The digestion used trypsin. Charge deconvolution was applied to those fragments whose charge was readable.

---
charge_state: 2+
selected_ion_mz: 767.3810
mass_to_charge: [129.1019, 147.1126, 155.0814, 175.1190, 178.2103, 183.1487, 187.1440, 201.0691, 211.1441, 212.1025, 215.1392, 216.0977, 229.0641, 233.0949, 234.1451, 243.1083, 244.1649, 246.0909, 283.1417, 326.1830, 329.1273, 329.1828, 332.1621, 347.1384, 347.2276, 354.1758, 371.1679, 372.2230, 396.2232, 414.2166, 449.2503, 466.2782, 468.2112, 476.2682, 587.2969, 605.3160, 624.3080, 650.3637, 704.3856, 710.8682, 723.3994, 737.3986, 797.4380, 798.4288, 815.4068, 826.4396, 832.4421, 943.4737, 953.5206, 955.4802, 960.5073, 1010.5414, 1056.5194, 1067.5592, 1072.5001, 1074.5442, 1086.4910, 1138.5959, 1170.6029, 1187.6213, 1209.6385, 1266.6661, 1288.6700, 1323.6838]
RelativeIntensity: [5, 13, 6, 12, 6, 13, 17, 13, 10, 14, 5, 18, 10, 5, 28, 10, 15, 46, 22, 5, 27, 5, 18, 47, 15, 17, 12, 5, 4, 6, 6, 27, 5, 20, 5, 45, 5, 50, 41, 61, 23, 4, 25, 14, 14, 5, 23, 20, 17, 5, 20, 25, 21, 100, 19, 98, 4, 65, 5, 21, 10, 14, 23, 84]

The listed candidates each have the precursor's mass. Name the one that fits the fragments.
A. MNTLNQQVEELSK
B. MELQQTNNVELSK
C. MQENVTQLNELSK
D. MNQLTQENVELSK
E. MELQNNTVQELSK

MNTLNQQVEELSK, listed as A. Matched b and y ions stand at 13 for A, 4 for B, 4 for C, 6 for D and 4 for E.

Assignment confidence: 99%
Annotated peaks: y(1) +K = 147.1126, y(2) +S = 234.1451, y(3) +L = 347.2276, y(4) +E = 476.2682, y(5) +E = 605.3160, y(6) +V = 704.3856, y(7) +Q = 832.4421, y(8) +Q = 960.5073, y(9) +N = 1074.5442, y(10) +L = 1187.6213, y(11) +T = 1288.6700, b(2) +MN = 246.0909, b(3) +T = 347.1384, y(1)-H2O = 129.1019, y(5)-H2O = 587.2969, y(7)-NH3 = 815.4068, y(8)-NH3 = 943.4737, y(9)-H2O = 1056.5194, y(10)-NH3 = 1170.6029, b(2)-NH3 = 229.0641, b(3)-H2O = 329.1273, internal-NTL = 329.1828, internal-NQQ = 371.1679